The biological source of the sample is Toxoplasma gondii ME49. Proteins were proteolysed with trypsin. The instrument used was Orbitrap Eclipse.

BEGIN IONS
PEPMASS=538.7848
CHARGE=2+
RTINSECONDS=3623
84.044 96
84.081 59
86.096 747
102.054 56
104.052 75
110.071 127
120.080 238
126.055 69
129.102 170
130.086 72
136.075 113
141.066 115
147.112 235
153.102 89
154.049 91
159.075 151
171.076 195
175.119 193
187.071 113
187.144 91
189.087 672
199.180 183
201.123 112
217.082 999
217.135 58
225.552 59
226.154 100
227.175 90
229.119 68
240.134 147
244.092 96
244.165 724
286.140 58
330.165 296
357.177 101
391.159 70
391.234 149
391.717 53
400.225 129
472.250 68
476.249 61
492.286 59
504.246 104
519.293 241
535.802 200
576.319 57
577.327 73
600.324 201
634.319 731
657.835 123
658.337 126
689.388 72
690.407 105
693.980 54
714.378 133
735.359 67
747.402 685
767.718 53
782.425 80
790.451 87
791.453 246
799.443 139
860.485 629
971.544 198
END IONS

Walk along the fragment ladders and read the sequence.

The precursor at m/z 538.7848, charge 2+, has a neutral mass of 1075.555 Da.

Here is the y series, read from the C-terminus and starting from water plus a proton (19.018):
y1 147.112: +128.094 = K
y2 244.165: +97.053 = P
y3 391.234: +147.069 = F
y(n) 519.293: +128.059 = possibly Q, or A + G (order not shown)
y(n) 634.319: +115.026 = D
y(n) 747.402: +113.083 = L/I
y(n) 860.485: +113.083 = L/I
From the last y ion up to MH+: 216.08 = possibly D + T, or E + S (order not shown)

b-ion series, N-terminus onward, starting at 1.007 (a proton):
b2 217.082: +216.075 = possibly D + T, or E + S (order not shown)
b3 330.165: +113.083 = L/I

Partial sequence: [216.075 Da]LLD[128.059 Da]FPK. Each L may be isoleucine.

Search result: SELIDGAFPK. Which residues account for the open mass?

216.075 = SE (calculated 216.075)
128.059 = GA (calculated 128.059)
Total: 1075.555 Da calculated, 1075.555 Da from the precursor.

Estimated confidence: secure
Ion assignments:
imm. E-H2O 84.044
imm. K-NH3 84.081
imm. L/I 86.096
imm. E 102.054
imm. F 120.080
y1-H2O 129.102
y1-NH3 130.086
y1 147.112
a2 189.087
int(LI-CO) 199.180
int(ID-CO) 201.123
b2 217.082
y2-H2O 226.154
int(LI) 227.175
int(ID) 229.119
int(DGA) 244.092
y2 244.165
int(IDG) 286.140
b3 330.165
int(IDGA) 357.177
int(DGAF) 391.159
y3 391.234
y5 519.293
y6 634.319
y7 747.402
y8 860.485